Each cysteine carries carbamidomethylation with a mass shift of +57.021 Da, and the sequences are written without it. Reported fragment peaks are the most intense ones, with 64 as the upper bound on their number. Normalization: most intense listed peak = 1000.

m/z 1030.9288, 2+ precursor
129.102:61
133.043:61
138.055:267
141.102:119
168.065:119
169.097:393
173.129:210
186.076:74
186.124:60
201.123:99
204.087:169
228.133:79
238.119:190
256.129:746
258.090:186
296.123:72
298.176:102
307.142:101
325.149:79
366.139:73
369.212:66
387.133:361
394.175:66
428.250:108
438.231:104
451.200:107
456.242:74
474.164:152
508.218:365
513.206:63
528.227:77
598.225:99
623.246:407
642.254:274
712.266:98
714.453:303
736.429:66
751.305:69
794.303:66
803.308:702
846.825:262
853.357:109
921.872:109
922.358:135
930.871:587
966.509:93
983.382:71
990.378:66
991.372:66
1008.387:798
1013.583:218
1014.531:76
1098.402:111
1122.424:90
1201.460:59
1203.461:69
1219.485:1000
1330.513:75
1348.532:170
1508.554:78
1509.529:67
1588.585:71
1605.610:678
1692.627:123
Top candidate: SLPASPCEPNPCQN[Deamidated]GGSCK 0.99
PTMs: deamidation on N14
Formula: C81H129N25O32S3
Monoisotopic mass: 2059.8398 Da
Precursor mass error: +1.6 ppm
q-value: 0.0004
Order not fixed by the main ion series: S1-L2, P11-C12, C18-K19
Annotation: 307.142 (y2); 394.175 (y3); 451.200 (y4); 508.218 (y5); 623.246 (y6); 751.305 (y7); 1008.387 (y9); 1122.424 (y10); 1219.485 (y11); 1348.532 (y12); 1508.554 (y13); 1605.610 (y14); 803.308 (y14 2+); 1692.627 (y15); 846.825 (y15 2+); 930.871 (y17 2+); 201.123 (b2); 298.176 (b3); 369.212 (b4); 456.242 (b5); 129.102 (y1-H2O); 990.378 (y9-H2O); 991.372 (y9-NH3); 1201.460 (y11-H2O); 1330.513 (y12-H2O); 1588.585 (y14-NH3); 794.303 (y14-H2O 2+); 921.872 (y17-H2O 2+); 922.358 (y17-NH3 2+); 438.231 (b5-H2O); 173.129 (a2); 428.250 (a5); 141.102 (int PA-CO); 169.097 (int PA); 238.119 (int PAS-H2O); 256.129 (int PAS); 258.090 (int PC); 387.133 (int PCE); 474.164 (int SPCE); 598.225 (int PCEPN); 642.254 (int PASPCE); 133.043 (imm(C(cam)))

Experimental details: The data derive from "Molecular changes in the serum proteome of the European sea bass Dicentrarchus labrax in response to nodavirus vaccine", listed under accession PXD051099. Species sampled: Dicentrarchus labrax. Conditions of this sample: material: blood serum. enzyme=trypsin. MS used: Orbitrap Exploris 480.